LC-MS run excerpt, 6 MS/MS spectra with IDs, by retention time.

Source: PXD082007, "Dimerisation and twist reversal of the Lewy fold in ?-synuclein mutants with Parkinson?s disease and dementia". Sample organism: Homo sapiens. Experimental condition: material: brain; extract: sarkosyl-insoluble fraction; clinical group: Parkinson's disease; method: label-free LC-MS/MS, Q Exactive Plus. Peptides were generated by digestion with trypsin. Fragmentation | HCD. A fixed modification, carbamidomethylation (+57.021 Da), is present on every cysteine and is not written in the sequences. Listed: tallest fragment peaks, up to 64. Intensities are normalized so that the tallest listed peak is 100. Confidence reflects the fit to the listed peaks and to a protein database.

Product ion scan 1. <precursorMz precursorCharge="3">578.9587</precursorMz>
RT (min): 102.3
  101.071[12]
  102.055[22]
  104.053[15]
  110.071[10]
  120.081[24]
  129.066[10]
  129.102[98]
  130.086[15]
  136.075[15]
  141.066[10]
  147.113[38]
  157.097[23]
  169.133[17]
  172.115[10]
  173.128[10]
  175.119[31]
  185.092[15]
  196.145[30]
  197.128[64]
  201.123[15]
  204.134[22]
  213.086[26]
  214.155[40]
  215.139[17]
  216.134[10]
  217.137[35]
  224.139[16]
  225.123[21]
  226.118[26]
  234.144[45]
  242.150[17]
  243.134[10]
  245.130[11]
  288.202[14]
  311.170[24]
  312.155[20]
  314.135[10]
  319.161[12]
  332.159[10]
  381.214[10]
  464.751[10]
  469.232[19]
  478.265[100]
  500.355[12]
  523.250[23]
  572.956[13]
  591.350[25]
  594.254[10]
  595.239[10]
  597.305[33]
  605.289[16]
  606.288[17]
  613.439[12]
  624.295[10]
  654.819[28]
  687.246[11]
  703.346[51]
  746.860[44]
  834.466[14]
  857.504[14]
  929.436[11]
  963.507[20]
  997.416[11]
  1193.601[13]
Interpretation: QLSPDTEEDKLPFSK with an M+1 precursor (very high, 99%)
Identified fragments:
  101.071[12] "a1"
  102.055[22] "imm E"
  104.053[15] "none"
  110.071[10] "none"
  120.081[24] "imm F"
  129.066[10] "none"
  129.102[98] "y1-H2O"
  130.086[15] "y1-NH3"
  136.075[15] "none"
  141.066[10] "none"
  147.113[38] "y1"
  157.097[23] "int(SP-CO)"
  169.133[17] "none"
  172.115[10] "none"
  173.128[10] "int(LS-CO)"
  175.119[31] "none"
  185.092[15] "int(SP)"
  196.145[30] "none"
  197.128[64] "none"
  201.123[15] "int(LS)"
  204.134[22] "none"
  213.086[26] "int(PD)"
  214.155[40] "a2"
  215.139[17] "none"
  216.134[10] "y2-H2O"
  217.137[35] "none"
  224.139[16] "b2-H2O"
  225.123[21] "b2-NH3"
  226.118[26] "none"
  234.144[45] "y2"
  242.150[17] "b2"
  243.134[10] "none"
  245.130[11] "int(PF)"
  288.202[14] "none"
  311.170[24] "b3-H2O"
  312.155[20] "b3-NH3"
  314.135[10] "int(PDT)"
  319.161[12] "none"
  332.159[10] "int(PFS)"
  381.214[10] "y3"
  464.751[10] "none"
  469.232[19] "y12³⁺"
  478.265[100] "y4"
  500.355[12] "none"
  523.250[23] "b5-H2O"
  572.956[13] "none"
  591.350[25] "y5"
  594.254[10] "none"
  595.239[10] "none"
  597.305[33] "y10²⁺"
  605.289[16] "none"
  606.288[17] "none"
  613.439[12] "none"
  624.295[10] "b6-H2O"
  654.819[28] "y11²⁺"
  687.246[11] "int(PDTEED)"
  703.346[51] "y12²⁺"
  746.860[44] "y13²⁺"
  834.466[14] "y7"
  857.504[14] "none"
  929.436[11] "none"
  963.507[20] "y8"
  997.416[11] "b9-H2O"
  1193.601[13] "y10"

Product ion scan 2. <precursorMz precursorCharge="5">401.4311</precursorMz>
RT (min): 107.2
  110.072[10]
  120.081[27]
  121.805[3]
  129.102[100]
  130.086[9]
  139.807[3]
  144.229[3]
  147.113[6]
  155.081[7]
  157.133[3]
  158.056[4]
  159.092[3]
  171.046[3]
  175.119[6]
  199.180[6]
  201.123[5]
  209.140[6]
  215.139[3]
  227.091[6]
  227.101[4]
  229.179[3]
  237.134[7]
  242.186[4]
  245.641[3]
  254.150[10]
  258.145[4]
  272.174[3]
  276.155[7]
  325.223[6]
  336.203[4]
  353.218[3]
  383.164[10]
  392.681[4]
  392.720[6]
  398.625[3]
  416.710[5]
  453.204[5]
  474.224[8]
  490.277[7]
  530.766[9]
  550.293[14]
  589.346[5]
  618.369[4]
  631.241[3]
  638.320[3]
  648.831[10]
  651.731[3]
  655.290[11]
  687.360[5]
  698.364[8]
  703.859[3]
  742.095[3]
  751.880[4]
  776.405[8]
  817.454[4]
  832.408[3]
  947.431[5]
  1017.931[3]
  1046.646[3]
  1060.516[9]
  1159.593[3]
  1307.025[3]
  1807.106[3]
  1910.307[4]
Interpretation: ILKPGVVHVIDVDRGEEK (very high, 99%)
Identified fragments:
  110.072[10] "imm H"
  120.081[27] "none"
  121.805[3] "none"
  129.102[100] "y1-H2O"
  130.086[9] "y1-NH3"
  139.807[3] "none"
  144.229[3] "none"
  147.113[6] "y1"
  155.081[7] "none"
  157.133[3] "none"
  158.056[4] "none"
  159.092[3] "none"
  171.046[3] "none"
  175.119[6] "none"
  199.180[6] "a2"
  201.123[5] "none"
  209.140[6] "none"
  215.139[3] "none"
  227.091[6] "none"
  227.101[4] "none"
  229.179[3] "none"
  237.134[7] "none"
  242.186[4] "none"
  245.641[3] "none"
  254.150[10] "int(PGV)"
  258.145[4] "y2-H2O"
  272.174[3] "none"
  276.155[7] "y2"
  325.223[6] "none"
  336.203[4] "int(VVH)"
  353.218[3] "int(PGVV)"
  383.164[10] "none"
  392.681[4] "none"
  392.720[6] "none"
  398.625[3] "none"
  416.710[5] "y7²⁺"
  453.204[5] "none"
  474.224[8] "y8²⁺"
  490.277[7] "int(PGVVH)"
  530.766[9] "y9²⁺"
  550.293[14] "y15³⁺"
  589.346[5] "int(PGVVHV)"
  618.369[4] "none"
  631.241[3] "none"
  638.320[3] "none"
  648.831[10] "y11²⁺"
  651.731[3] "none"
  655.290[11] "none"
  687.360[5] "none"
  698.364[8] "y12²⁺"
  703.859[3] "none"
  742.095[3] "none"
  751.880[4] "none"
  776.405[8] "y14²⁺"
  817.454[4] "none"
  832.408[3] "y7"
  947.431[5] "none"
  1017.931[3] "none"
  1046.646[3] "none"
  1060.516[9] "y9"
  1159.593[3] "y10"
  1307.025[3] "none"
  1807.106[3] "none"
  1910.307[4] "none"

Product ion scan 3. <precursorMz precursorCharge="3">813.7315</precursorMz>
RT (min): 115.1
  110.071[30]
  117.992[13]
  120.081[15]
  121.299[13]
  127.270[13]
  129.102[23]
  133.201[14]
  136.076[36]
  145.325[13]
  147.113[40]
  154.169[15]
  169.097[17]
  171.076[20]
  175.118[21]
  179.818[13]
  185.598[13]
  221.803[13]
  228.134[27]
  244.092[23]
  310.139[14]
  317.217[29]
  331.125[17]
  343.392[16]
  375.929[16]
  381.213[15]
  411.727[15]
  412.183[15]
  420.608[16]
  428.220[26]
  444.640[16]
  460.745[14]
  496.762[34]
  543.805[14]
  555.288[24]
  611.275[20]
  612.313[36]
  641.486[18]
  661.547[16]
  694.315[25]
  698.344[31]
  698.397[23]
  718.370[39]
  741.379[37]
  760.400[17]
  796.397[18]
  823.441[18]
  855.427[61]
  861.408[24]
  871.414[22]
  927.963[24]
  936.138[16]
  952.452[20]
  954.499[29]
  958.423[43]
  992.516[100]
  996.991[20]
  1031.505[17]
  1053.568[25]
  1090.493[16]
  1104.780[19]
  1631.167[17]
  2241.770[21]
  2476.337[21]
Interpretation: SSSSVHLMEPQ[Deamidated]TTVVHNATDGIK (high, 85%)
Identified fragments:
  110.071[30] "imm H"
  117.992[13] "none"
  120.081[15] "none"
  121.299[13] "none"
  127.270[13] "none"
  129.102[23] "y1-H2O"
  133.201[14] "none"
  136.076[36] "none"
  145.325[13] "none"
  147.113[40] "y1"
  154.169[15] "none"
  169.097[17] "none"
  171.076[20] "none"
  175.118[21] "none"
  179.818[13] "none"
  185.598[13] "none"
  221.803[13] "none"
  228.134[27] "none"
  244.092[23] "b3-H2O"
  310.139[14] "none"
  317.217[29] "y3"
  331.125[17] "b4-H2O"
  343.392[16] "none"
  375.929[16] "none"
  381.213[15] "none"
  411.727[15] "none"
  412.183[15] "none"
  420.608[16] "none"
  428.220[26] "y8²⁺"
  444.640[16] "none"
  460.745[14] "none"
  496.762[34] "none"
  543.805[14] "none"
  555.288[24] "none"
  611.275[20] "none"
  612.313[36] "none"
  641.486[18] "none"
  661.547[16] "none"
  694.315[25] "none"
  698.344[31] "b7"
  698.397[23] "none"
  718.370[39] "y7"
  741.379[37] "y14²⁺"
  760.400[17] "none"
  796.397[18] "none"
  823.441[18] "none"
  855.427[61] "y8"
  861.408[24] "b16²⁺"
  871.414[22] "y16²⁺"
  927.963[24] "y17²⁺"
  936.138[16] "none"
  952.452[20] "none"
  954.499[29] "y9"
  958.423[43] "b9"
  992.516[100] "none"
  996.991[20] "none"
  1031.505[17] "none"
  1053.568[25] "y10"
  1090.493[16] "b21²⁺"
  1104.780[19] "none"
  1631.167[17] "none"
  2241.770[21] "none"
  2476.337[21] "none"

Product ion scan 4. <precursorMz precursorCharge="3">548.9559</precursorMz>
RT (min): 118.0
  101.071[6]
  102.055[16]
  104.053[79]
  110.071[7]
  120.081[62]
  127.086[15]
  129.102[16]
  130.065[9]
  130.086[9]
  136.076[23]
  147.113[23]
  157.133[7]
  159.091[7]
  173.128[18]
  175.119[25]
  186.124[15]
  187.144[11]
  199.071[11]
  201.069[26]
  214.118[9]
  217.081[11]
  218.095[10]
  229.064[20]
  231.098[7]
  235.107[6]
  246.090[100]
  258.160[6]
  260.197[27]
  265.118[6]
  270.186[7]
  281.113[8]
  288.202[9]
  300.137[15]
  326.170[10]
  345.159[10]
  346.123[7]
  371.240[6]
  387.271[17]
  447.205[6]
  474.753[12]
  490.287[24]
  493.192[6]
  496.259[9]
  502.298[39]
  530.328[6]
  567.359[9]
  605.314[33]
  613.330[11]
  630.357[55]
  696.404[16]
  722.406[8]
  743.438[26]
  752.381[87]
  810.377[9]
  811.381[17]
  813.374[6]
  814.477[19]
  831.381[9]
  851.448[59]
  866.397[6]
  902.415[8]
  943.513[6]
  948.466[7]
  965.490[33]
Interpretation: IGGQGTTSEAIQDVIR (very high, 99%)
Identified fragments:
  101.071[6] "imm Q"
  102.055[16] "imm E"
  104.053[79] "none"
  110.071[7] "none"
  120.081[62] "none"
  127.086[15] "none"
  129.102[16] "none"
  130.065[9] "none"
  130.086[9] "none"
  136.076[23] "none"
  147.113[23] "none"
  157.133[7] "none"
  159.091[7] "none"
  173.128[18] "none"
  175.119[25] "y1"
  186.124[15] "none"
  187.144[11] "none"
  199.071[11] "none"
  201.069[26] "none"
  214.118[9] "none"
  217.081[11] "none"
  218.095[10] "none"
  229.064[20] "none"
  231.098[7] "none"
  235.107[6] "none"
  246.090[100] "none"
  258.160[6] "none"
  260.197[27] "none"
  265.118[6] "none"
  270.186[7] "none"
  281.113[8] "none"
  288.202[9] "y2"
  300.137[15] "none"
  326.170[10] "none"
  345.159[10] "none"
  346.123[7] "none"
  371.240[6] "none"
  387.271[17] "y3"
  447.205[6] "none"
  474.753[12] "none"
  490.287[24] "none"
  493.192[6] "none"
  496.259[9] "none"
  502.298[39] "y4"
  530.328[6] "none"
  567.359[9] "none"
  605.314[33] "none"
  613.330[11] "y5-NH3"
  630.357[55] "y5"
  696.404[16] "none"
  722.406[8] "none"
  743.438[26] "y6"
  752.381[87] "none"
  810.377[9] "none"
  811.381[17] "none"
  813.374[6] "b9-H2O"
  814.477[19] "y7"
  831.381[9] "b9"
  851.448[59] "none"
  866.397[6] "none"
  902.415[8] "b10"
  943.513[6] "y8"
  948.466[7] "none"
  965.490[33] "none"

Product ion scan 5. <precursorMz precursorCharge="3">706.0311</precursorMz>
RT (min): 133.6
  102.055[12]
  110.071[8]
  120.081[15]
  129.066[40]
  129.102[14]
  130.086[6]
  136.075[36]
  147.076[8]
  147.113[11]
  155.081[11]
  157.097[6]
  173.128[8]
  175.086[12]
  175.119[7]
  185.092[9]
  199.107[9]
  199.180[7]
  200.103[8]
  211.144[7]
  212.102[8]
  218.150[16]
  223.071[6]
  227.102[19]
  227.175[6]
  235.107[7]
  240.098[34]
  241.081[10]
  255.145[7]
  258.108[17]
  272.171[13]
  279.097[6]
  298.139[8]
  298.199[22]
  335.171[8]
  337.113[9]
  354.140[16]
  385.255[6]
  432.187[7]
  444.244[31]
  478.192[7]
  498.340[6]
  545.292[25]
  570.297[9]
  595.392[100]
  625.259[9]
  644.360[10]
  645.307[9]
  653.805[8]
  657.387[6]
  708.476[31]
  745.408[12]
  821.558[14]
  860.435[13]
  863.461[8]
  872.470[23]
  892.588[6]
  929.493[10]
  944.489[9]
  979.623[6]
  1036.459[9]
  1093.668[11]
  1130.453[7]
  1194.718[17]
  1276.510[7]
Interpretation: EQNPDEAHTNSAILPLLPR with an M+1 precursor (very high, 99%)
Identified fragments:
  102.055[12] "a1"
  110.071[8] "imm H"
  120.081[15] "none"
  129.066[40] "none"
  129.102[14] "none"
  130.086[6] "none"
  136.075[36] "none"
  147.076[8] "none"
  147.113[11] "none"
  155.081[11] "none"
  157.097[6] "none"
  173.128[8] "none"
  175.086[12] "none"
  175.119[7] "y1"
  185.092[9] "none"
  199.107[9] "none"
  199.180[7] "int(IL-CO)"
  200.103[8] "none"
  211.144[7] "int(LP)"
  212.102[8] "int(NP)"
  218.150[16] "none"
  223.071[6] "none"
  227.102[19] "none"
  227.175[6] "int(IL)"
  235.107[7] "none"
  240.098[34] "b2-H2O"
  241.081[10] "b2-NH3"
  255.145[7] "y2-NH3"
  258.108[17] "b2"
  272.171[13] "y2"
  279.097[6] "none"
  298.139[8] "none"
  298.199[22] "y5²⁺"
  335.171[8] "none"
  337.113[9] "none"
  354.140[16] "b3-H2O"
  385.255[6] "y3"
  432.187[7] "none"
  444.244[31] "none"
  478.192[7] "none"
  498.340[6] "y4"
  545.292[25] "none"
  570.297[9] "none"
  595.392[100] "y5"
  625.259[9] "none"
  644.360[10] "none"
  645.307[9] "none"
  653.805[8] "none"
  657.387[6] "y12-H2O²⁺"
  708.476[31] "y6"
  745.408[12] "none"
  821.558[14] "y7"
  860.435[13] "none"
  863.461[8] "y16-H2O²⁺"
  872.470[23] "y16²⁺"
  892.588[6] "y8"
  929.493[10] "y17²⁺"
  944.489[9] "none"
  979.623[6] "y9"
  1036.459[9] "none"
  1093.668[11] "y10"
  1130.453[7] "none"
  1194.718[17] "y11"
  1276.510[7] "b12-H2O"

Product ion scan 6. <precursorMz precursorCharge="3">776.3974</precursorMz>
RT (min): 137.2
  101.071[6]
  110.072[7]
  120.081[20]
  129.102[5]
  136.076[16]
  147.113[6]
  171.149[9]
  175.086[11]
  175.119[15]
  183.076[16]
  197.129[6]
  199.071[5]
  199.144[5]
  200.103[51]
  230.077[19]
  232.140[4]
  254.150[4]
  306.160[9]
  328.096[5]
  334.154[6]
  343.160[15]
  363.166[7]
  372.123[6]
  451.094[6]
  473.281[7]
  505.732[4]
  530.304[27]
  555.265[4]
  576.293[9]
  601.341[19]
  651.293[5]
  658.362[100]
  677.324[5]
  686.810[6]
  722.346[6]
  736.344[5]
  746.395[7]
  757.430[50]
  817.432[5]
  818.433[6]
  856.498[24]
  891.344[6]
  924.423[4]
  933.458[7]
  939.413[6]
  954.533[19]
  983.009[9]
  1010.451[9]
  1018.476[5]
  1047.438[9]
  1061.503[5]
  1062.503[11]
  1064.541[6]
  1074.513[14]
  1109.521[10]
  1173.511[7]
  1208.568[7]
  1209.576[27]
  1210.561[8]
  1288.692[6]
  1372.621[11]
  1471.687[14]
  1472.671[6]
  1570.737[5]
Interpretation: AQYPVVDHEFDAVVVGAGGAGLR (very high, 99%)
Identified fragments:
  101.071[6] "imm Q"
  110.072[7] "imm H"
  120.081[20] "imm F"
  129.102[5] "none"
  136.076[16] "imm Y"
  147.113[6] "none"
  171.149[9] "int(VV-CO)"
  175.086[11] "none"
  175.119[15] "y1"
  183.076[16] "b2-NH3"
  197.129[6] "int(PV)"
  199.071[5] "none"
  199.144[5] "int(VV)"
  200.103[51] "b2"
  230.077[19] "none"
  232.140[4] "none"
  254.150[4] "none"
  306.160[9] "none"
  328.096[5] "none"
  334.154[6] "none"
  343.160[15] "none"
  363.166[7] "b3"
  372.123[6] "none"
  451.094[6] "none"
  473.281[7] "y5"
  505.732[4] "none"
  530.304[27] "y6"
  555.265[4] "none"
  576.293[9] "none"
  601.341[19] "y7"
  651.293[5] "b11²⁺"
  658.362[100] "b6"
  677.324[5] "int(PVVDHE)"
  686.810[6] "b12²⁺"
  722.346[6] "none"
  736.344[5] "b13²⁺"
  746.395[7] "none"
  757.430[50] "y9"
  817.432[5] "none"
  818.433[6] "none"
  856.498[24] "y10"
  891.344[6] "none"
  924.423[4] "none"
  933.458[7] "none"
  939.413[6] "none"
  954.533[19] "none"
  983.009[9] "y20²⁺"
  1010.451[9] "none"
  1018.476[5] "none"
  1047.438[9] "none"
  1061.503[5] "none"
  1062.503[11] "none"
  1064.541[6] "y21²⁺"
  1074.513[14] "none"
  1109.521[10] "none"
  1173.511[7] "none"
  1208.568[7] "none"
  1209.576[27] "none"
  1210.561[8] "none"
  1288.692[6] "y14"
  1372.621[11] "b12"
  1471.687[14] "b13"
  1472.671[6] "none"
  1570.737[5] "b14"